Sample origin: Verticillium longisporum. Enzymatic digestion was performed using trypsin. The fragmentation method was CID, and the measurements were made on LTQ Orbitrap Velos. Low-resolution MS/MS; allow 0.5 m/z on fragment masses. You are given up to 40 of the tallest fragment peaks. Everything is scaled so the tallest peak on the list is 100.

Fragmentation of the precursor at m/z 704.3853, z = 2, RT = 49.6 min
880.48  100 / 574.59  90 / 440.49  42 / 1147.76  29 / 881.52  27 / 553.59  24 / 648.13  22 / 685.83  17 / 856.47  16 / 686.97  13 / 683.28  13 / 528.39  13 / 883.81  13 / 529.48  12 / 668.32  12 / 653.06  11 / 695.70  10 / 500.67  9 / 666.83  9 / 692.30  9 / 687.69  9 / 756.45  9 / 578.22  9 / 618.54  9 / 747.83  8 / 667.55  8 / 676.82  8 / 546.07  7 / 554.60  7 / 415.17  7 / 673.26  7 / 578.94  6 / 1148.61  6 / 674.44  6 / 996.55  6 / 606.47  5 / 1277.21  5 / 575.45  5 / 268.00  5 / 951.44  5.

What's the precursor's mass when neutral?
In daltons, 1406.756, from (m/z − 1.00728) × 2.

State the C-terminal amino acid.
Residue: arginine (R).

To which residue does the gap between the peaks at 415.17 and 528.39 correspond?
It works out to 113.22, which fits leucine or isoleucine (L/I) (residue mass 113.08).

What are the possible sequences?
1. LFGPLPDDLPAPR, firm

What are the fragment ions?
440.49 (y4), 553.59 (y5), 668.32 (y6), 880.48 (y8), 546.07 (y10^2), 1147.76 (y11), 574.59 (y11^2), 648.13 (y12^2), 415.17 (b4), 528.39 (b5), 695.70 (precursor-18^2), 554.60 (y5 M+1), 881.52 (y8 M+1), 1148.61 (y11 M+1)